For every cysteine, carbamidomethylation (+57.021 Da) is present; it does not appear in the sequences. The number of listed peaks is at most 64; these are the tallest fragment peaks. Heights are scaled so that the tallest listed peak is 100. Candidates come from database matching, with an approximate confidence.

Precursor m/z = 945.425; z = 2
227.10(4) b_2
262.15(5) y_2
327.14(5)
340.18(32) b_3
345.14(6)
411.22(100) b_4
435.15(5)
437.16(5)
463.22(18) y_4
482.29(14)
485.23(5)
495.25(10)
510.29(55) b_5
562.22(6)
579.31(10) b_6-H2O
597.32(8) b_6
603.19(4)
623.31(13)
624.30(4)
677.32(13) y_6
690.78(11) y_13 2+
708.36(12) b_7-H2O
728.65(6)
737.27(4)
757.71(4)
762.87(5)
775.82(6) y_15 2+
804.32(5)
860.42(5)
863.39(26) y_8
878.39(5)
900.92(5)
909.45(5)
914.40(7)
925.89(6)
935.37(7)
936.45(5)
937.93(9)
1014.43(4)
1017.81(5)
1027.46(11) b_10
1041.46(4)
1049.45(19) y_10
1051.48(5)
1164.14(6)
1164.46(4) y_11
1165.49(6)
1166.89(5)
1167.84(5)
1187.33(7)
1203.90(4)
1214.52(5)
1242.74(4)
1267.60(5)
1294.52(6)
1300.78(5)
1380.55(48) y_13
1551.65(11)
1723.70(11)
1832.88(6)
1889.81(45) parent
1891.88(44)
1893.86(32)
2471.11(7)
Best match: [Delta:H(2)C(2)]-AELAVSEDGEGEDVSNSR
Probability correct: 90%
Close rivals: none close
Backbone bonds with an ion: 11 of 17; Protein's organism: Mus musculus; Residues the ladder does not order: A1-E2, G9-E10, G11-E12, D13-V14, S15-N16, S17-R18

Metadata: Source species: Mus musculus. Sample details: material: sperm from caudal epididymis; time: 8 weeks old; multiplexed genotypes: Tmem232 knockout and wild type. Digestion of the proteins employed trypsin. MS/MS acquired on timsTOF Pro. Fragment m/z values are singly charged equivalents where a charge could be assigned, and as recorded otherwise.